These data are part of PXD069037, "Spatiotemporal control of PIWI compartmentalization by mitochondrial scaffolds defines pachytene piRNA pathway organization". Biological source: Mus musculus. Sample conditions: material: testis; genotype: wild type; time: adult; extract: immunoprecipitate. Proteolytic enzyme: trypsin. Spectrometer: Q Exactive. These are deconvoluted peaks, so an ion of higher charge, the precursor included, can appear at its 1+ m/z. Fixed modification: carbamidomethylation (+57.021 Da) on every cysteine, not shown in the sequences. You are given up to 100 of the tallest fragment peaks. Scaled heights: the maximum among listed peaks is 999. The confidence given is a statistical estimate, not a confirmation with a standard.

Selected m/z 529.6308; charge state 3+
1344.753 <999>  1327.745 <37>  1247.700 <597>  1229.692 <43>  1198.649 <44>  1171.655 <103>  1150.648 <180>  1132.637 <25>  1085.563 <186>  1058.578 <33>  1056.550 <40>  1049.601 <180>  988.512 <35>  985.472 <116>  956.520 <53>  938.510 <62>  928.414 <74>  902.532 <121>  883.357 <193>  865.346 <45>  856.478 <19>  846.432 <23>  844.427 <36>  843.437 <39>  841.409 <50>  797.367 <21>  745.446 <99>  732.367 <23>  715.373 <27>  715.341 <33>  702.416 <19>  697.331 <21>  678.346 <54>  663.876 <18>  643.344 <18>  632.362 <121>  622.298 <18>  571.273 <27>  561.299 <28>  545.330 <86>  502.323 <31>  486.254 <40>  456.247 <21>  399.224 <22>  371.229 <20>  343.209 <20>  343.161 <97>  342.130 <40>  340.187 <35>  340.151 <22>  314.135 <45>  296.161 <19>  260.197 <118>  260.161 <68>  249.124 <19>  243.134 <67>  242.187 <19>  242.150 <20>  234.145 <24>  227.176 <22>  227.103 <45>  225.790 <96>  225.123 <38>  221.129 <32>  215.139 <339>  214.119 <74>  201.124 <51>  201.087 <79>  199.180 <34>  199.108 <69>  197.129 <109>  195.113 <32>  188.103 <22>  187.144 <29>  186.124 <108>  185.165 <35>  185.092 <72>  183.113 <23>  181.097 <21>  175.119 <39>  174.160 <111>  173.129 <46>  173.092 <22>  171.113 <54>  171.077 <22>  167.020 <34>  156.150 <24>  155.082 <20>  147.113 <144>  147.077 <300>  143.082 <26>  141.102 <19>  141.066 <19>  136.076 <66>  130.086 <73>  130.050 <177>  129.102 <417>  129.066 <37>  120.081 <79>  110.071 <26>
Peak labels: 147.11 is y1 +K, 260.20 is y2 +I, 502.32 is y4 +LE, 902.53 is y9, 1049.60 is y10 +F, 1150.65 is y11 +T, 1247.70 is y12 +P, 1344.75 is y13 +P, 243.13 is b2 +EL, 340.19 is b3 +P, 1085.56 is b11, 1198.65 is b12 +L, 129.10 is y1-H2O, 130.09 is y1-NH3, 242.19 is y2-H2O, 371.23 is y3-H2O, 1132.64 is y11-H2O, 1229.69 is y12-H2O, 663.88 is y13-H2O++, 225.12 is b2-H2O, 215.14 is a2, 171.11 is int PT-CO, 181.10 is int PT-H2O, 195.11 is int PP, 199.11 is int PT, 221.13 is int TF-CO, 249.12 is int TF, 296.16 is int PPT, 120.08 is imm F
Top hit: ELPPTFGGGTKLEIK (99%)
Modifications: none | Elemental formula: C73H119N17O22 | Monoisotopic mass: 1585.8716 Da | Mass error: -0.6 ppm | Matched intensity: 52% | Bonds covered: 9 of 14 | Neutral mass: 1585.871 Da